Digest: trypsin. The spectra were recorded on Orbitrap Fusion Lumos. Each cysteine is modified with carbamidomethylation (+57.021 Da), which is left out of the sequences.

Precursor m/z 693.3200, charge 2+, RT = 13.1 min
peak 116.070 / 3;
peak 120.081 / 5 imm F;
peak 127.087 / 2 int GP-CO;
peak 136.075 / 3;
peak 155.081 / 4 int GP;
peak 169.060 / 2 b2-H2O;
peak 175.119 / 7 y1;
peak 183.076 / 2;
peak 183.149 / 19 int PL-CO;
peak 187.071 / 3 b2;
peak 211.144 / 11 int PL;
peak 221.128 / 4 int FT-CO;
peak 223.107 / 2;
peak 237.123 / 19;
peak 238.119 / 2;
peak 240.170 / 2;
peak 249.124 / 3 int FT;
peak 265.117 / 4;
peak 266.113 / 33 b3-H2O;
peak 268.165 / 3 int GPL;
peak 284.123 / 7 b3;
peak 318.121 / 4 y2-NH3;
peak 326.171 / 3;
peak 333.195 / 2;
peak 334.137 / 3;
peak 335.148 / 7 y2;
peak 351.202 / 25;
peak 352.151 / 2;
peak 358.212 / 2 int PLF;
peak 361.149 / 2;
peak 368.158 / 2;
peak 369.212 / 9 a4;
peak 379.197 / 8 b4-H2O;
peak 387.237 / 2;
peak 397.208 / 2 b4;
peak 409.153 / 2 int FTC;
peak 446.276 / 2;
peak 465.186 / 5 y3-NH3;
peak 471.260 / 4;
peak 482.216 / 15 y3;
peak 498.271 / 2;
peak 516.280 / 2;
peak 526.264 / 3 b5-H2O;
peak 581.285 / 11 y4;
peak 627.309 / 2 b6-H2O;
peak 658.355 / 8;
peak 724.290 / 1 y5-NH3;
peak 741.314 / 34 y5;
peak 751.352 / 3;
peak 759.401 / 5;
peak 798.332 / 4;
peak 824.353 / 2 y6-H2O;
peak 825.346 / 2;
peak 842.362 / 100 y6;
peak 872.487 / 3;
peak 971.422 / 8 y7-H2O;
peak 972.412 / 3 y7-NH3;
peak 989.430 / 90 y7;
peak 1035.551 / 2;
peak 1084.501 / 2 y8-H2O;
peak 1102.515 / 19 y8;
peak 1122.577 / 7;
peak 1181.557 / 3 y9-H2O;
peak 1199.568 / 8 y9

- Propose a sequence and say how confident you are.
  - EGPLFTCVFCR (99%)

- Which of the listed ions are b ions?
  b2, b3 and b4.

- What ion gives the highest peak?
  m/z 842.362, ion y6, the last 6 residues (TCVFCR), charge 1+.

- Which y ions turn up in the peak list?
  y1, y2, y3, y4, y5, y6, y7, y8 and y9.

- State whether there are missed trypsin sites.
  No missed sites.